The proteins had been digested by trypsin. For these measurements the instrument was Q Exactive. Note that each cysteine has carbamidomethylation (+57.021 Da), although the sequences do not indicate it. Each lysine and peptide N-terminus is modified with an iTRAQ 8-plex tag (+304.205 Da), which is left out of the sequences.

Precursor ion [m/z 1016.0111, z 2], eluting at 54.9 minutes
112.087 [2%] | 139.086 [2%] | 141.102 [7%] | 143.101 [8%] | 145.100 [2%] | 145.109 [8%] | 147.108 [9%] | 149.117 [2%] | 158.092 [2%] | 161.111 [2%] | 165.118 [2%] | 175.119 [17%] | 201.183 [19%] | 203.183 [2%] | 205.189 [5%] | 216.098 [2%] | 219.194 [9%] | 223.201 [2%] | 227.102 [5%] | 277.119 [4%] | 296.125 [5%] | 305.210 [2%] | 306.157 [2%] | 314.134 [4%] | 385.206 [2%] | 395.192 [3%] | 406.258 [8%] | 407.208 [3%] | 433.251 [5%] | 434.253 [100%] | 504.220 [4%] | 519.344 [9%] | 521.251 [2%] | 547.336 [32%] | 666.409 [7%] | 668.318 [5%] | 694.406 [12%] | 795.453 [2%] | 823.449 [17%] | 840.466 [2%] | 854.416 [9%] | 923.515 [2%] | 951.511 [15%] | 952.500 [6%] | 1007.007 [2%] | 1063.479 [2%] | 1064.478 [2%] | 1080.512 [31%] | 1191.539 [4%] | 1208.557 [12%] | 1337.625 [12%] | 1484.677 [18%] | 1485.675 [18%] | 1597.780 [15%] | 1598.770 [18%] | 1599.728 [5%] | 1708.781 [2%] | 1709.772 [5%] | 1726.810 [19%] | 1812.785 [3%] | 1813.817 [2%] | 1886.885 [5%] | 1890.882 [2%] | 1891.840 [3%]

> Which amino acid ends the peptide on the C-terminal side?
R, arginine.

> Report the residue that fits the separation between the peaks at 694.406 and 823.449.
Gap 129.043: glutamate (E), residue mass 129.043.

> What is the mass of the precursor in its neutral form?
2030.008 Da = 2 × (m/z − 1.00728).

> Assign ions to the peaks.
imm. R-NH3 = 112.087, y1-NH3 = 158.092, y1 = 175.119, int NT = 216.098, int PE = 227.102, int FE = 277.119, int PES-H2O = 296.125, cleaved tag = 305.210, y2 = 306.157, int PES = 314.134, a1 = 406.258, y3 = 407.208, b1 = 434.253, y4-NH3 = 504.220, a2 = 519.344, y4 = 521.251, b2 = 547.336, a3 = 666.409, y5 = 668.318, b3 = 694.406, a4 = 795.453, b4 = 823.449, y7 = 854.416, a5 = 923.515, b5 = 951.511, prec-H2O(2+) = 1007.007, y9-NH3 = 1063.479, y9-NH3 13C = 1064.478, y9 = 1080.512, y10-NH3 = 1191.539, y10 = 1208.557, y11 = 1337.625, y12 = 1484.677, y12 13C = 1485.675, y13 = 1597.780, y13 13C = 1598.770

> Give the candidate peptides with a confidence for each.
EIFEQPESVFNTMR (99%)

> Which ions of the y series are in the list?
y1, y2, y3, y4, y5, y7, y9, y10, y11, y12 and y13.